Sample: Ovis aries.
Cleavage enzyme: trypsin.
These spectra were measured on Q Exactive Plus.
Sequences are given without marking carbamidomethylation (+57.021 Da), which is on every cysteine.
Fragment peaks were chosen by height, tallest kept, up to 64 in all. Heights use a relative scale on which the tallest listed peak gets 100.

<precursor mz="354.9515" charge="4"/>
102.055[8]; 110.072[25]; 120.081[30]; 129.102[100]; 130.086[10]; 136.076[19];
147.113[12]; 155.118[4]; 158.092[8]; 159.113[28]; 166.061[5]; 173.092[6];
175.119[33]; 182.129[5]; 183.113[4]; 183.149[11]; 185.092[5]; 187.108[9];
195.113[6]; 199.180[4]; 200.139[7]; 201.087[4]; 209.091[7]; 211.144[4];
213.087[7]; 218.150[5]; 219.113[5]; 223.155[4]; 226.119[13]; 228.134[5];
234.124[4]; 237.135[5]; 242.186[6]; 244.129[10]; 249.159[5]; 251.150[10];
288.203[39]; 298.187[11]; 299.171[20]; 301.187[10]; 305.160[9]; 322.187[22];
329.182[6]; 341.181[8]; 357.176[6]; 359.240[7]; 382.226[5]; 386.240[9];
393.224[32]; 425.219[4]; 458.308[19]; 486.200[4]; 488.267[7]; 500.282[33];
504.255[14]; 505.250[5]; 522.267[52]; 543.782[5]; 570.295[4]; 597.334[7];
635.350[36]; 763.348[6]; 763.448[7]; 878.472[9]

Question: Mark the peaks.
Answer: 175.119: y(1) +R | 322.187: y(2) +F | 393.224: y(3) +A | 522.267: y(4) +E | 635.350: y(5) +I | 763.448: y(6) +K | 382.226: y(6)++ | 878.472: y(7) +D | 488.267: y(8)++ +P | 242.186: b(2) +LK | 158.092: y(1)-NH3 | 305.160: y(2)-NH3 | 504.255: y(4)-H2O | 543.782: y(9)-H2O++ | 329.182: int(KAE) | 341.181: int(PDK) | 102.055: imm. E | 120.081: imm. F

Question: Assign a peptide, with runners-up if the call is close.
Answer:
#1 LKAEPDKIEAFR | 99%